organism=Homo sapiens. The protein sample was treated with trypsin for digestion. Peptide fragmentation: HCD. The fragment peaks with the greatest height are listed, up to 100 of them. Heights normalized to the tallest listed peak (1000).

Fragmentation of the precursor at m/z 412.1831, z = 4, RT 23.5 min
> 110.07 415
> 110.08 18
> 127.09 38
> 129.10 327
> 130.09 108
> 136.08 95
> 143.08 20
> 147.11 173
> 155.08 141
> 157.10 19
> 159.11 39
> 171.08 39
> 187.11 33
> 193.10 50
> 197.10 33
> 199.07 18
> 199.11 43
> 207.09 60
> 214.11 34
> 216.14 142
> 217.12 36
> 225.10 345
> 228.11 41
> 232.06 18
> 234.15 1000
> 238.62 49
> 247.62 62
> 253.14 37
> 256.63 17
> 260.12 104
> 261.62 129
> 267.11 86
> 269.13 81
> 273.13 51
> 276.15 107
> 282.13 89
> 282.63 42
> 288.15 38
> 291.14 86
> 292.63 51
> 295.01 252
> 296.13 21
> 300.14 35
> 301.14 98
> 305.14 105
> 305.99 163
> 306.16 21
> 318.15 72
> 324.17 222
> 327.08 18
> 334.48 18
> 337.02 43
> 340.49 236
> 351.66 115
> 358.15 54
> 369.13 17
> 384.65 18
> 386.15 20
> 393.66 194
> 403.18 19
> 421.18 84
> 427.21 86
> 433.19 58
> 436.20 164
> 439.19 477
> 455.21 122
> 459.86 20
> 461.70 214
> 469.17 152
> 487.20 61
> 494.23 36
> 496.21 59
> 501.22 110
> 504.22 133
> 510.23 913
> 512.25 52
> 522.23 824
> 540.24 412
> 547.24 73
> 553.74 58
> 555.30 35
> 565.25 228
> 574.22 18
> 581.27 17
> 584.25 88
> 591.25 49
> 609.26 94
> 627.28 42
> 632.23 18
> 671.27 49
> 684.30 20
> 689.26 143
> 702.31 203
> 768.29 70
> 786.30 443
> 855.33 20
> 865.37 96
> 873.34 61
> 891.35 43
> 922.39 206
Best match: HSVDTSPGYHESDSK
Match confidence: 0.99
Close rivals: none
PTMs: none
Elemental formula: C68H100N20O28
Calculated mass: 1644.7016 Da
Precursor error: +1.0 ppm
From protein: TIR domain-containing adapter molecule 2 (TICAM2, Q86XR7)
Protein positions: 21-35
Taxon: Homo sapiens
Stretches of unproven order: H1-S2, S12-D13
Peak annotations: 234.15 = y2 | 510.23 = y9++ | 522.23 = b5-H2O | 439.19 = b4 | 110.07 = imm H | 540.24 = b5 | 225.10 = b2 | 129.10 = y1-H2O | 340.49 = y9+++ | 565.25 = y5 | 324.17 = b3 | 461.70 = y8++ | 922.39 = y8 | 702.31 = y6 | 147.11 = y1 | 436.20 = y4 | 469.17 = int. HESD | 216.14 = y2-H2O | 155.08 = int. PG | 261.62 = b5-H2O++ | 455.21 = int. PGYH | 351.66 = y6++ | 501.22 = y9-H2O++ | 130.09 = y1-NH3 | 305.14 = b6-H2O++ | 865.37 = y7 | 136.08 = imm Y | 609.26 = b6-H2O | 584.25 = int. PGYHE | 267.11 = int. HE | 421.18 = b4-H2O | 547.24 = y5-H2O | 318.15 = int. PGY | 487.20 = int. GYHE | 207.09 = b2-H2O | 433.19 = y7++ | 553.74 = y10++ | 358.15 = int. GYH | 512.25 = a5 | 627.28 = b6 | 159.11 = int. SV-CO | 127.09 = int. PG-CO | 217.12 = y2-NH3 | 197.10 = a2 | 187.11 = int. SV | 306.16 = b3-H2O | 684.30 = y6-H2O | 403.18 = y11+++